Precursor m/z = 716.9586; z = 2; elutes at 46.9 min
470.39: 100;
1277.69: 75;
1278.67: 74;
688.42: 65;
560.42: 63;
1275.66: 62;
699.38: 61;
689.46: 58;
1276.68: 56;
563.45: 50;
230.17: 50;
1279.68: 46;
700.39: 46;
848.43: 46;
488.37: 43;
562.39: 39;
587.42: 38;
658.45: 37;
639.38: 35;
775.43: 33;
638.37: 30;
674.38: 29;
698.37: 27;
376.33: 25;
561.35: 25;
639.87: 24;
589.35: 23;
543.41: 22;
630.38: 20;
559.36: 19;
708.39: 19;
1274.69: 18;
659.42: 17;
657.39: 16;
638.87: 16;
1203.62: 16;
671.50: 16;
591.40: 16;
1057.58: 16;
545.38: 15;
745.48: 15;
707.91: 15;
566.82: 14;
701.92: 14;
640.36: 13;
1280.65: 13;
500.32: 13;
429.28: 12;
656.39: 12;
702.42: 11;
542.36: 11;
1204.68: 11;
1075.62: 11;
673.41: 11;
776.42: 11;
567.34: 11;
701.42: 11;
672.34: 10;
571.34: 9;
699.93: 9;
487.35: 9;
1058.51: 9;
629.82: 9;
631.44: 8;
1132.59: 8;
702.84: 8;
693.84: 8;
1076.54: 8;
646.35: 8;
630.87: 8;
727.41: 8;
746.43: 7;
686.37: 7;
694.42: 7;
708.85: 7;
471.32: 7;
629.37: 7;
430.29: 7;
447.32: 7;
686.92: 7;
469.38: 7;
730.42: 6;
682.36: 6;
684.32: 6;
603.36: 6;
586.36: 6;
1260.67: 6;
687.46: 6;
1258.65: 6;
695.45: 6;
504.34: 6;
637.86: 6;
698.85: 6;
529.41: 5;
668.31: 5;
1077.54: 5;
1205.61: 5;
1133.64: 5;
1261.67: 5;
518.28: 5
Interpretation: [+229.1629]-AK[+229.1629]SPSQK[+229.1629] (0.90)
PTMs: a TMT 6/10/11-plex tag on the N-terminus, a TMT 6/10/11-plex tag on K2 and a TMT 6/10/11-plex tag on K7 | Molecular formula: C55[13C]12H116N13[15N]3O17 | Calculated mass: 1431.9018 Da | Mass error: +0.6 ppm | Share of listed intensity explained: 17% | Backbone bonds with an ion: 6 of 6 | Precursor neutral mass: 1431.903 Da | Residues the ladder does not order: none
Matched peaks:
- y1, 376.33
- y2-NH3, 487.35
- y2, 504.34
- y6²⁺, 566.82
- y3, 591.40
- a2, 630.38
- b2, 658.45
- b2 13C, 659.42
- y4, 688.42
- precursor-H2O²⁺, 707.91
- b3-H2O, 727.41
- b3, 745.48
- b3 13C, 746.43
- y5, 775.43
- y5 13C, 776.42
- b6, 1057.58
- b6 13C, 1058.51
- y6, 1132.59
- y6 13C, 1133.64

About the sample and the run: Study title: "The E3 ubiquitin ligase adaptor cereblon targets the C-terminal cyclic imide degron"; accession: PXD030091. Species listed for the study: Homo sapiens and Bos taurus. Conditions of this sample: strain: HEK293T; material: cells. The protein sample was treated with trypsin for digestion. Mass spectrometer: Orbitrap Fusion Lumos. Fragmentation method: CID. The fragment scans are low resolution (about ±0.5 m/z).